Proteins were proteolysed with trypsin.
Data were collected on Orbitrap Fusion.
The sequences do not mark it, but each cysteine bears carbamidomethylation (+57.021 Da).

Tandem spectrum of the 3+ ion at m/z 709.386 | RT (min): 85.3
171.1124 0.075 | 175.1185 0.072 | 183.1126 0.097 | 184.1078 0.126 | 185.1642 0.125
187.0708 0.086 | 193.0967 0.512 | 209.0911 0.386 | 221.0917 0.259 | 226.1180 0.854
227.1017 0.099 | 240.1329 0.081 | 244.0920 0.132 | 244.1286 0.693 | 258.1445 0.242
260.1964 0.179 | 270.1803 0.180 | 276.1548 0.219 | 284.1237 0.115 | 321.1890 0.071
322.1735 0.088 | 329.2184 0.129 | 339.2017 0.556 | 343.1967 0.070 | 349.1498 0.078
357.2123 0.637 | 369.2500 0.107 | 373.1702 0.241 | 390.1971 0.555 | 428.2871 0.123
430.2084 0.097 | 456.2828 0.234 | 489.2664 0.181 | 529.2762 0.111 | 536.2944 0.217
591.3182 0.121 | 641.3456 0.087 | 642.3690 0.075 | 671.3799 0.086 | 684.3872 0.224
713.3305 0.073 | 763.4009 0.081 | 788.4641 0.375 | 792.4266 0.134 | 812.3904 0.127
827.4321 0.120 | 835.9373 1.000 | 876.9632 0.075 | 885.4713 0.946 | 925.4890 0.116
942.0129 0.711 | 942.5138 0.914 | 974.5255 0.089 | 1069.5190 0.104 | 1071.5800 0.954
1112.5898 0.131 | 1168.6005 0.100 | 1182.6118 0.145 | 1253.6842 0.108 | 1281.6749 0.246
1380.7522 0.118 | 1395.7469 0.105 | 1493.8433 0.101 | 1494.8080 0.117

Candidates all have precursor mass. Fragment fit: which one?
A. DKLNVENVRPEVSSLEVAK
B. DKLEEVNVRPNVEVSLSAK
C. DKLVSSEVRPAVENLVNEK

Candidate C. Ion types: b and y; matched: 4 for A, 4 for B and 12 for C.

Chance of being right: 0.99
Peak annotations: int AV = 171.1124 | b2-H2O = 226.1180 | b2-NH3 = 227.1017 | int EN = 244.0920 | b2 = 244.1286 | y2-H2O = 258.1445 | y2 = 276.1548 | a3 = 329.2184 | b3-H2O = 339.2017 | b3 = 357.2123 | y3-NH3 = 373.1702 | y3 = 390.1971 | a4 = 428.2871 | b4 = 456.2828 | y4 = 489.2664 | y12 2+ = 684.3872 | y14 2+ = 792.4266 | y15 2+ = 835.9373 | y16-NH3 2+ = 876.9632 | y16 2+ = 885.4713 | y17 2+ = 942.0129 | y17 2+ isotope = 942.5138 | y10 = 1112.5898
Likely also present: GYQPGEPNFAVIK (2+, m/z 710.36): b2 = 221.0917 | y2 = 260.1964 | b3 = 349.1498 | y7 = 788.4641 | y9 = 974.5255 | y10 = 1071.5800